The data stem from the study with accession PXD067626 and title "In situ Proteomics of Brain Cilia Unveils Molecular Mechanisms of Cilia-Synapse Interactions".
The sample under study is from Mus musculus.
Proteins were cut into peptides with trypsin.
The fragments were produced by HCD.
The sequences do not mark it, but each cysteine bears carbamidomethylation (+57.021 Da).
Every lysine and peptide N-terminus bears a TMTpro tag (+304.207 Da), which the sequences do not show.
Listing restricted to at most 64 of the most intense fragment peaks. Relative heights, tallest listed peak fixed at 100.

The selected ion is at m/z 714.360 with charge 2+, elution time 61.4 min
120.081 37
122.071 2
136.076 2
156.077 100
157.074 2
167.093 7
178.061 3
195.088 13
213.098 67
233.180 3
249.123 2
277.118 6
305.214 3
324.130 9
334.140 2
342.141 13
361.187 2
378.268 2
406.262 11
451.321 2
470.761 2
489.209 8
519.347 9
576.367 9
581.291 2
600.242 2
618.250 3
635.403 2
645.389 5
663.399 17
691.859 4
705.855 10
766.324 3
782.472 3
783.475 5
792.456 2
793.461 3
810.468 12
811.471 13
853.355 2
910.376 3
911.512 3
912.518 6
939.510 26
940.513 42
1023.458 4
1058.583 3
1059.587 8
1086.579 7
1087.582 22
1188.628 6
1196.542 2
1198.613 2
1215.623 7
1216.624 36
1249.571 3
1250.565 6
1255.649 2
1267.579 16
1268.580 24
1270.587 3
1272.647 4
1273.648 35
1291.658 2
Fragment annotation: {"156.077": "y1", "213.098": "y2", "342.141": "y3", "489.209": "y4", "618.250": "y5", "406.262": "b1", "519.347": "b2", "576.367": "b3", "663.399": "b4", "810.468": "b5", "939.510": "b6", "1086.579": "b7", "1215.623": "b8", "1272.647": "b9", "195.088": "y2-H2O", "324.130": "y3-H2O", "600.242": "y5-H2O", "645.389": "b4-H2O", "792.456": "b5-H2O", "378.268": "a1", "635.403": "a4", "782.472": "a5", "911.512": "a6", "1058.583": "a7", "249.123": "int. FE-CO", "277.118": "int. FE", "334.140": "int. FEG", "120.081": "immonium F", "305.214": "cleaved tag"}
Call: TLGSFEFEGH (prob. 0.99)
Modifications: only the fixed ones
Bond coverage: 9 of 9
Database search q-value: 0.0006
Protein: Serine/threonine-protein kinase mTOR (Mtor, Q9JLN9)
Location: 588-597
Cleavage: one end was not made by the enzyme
Order taken from the database: none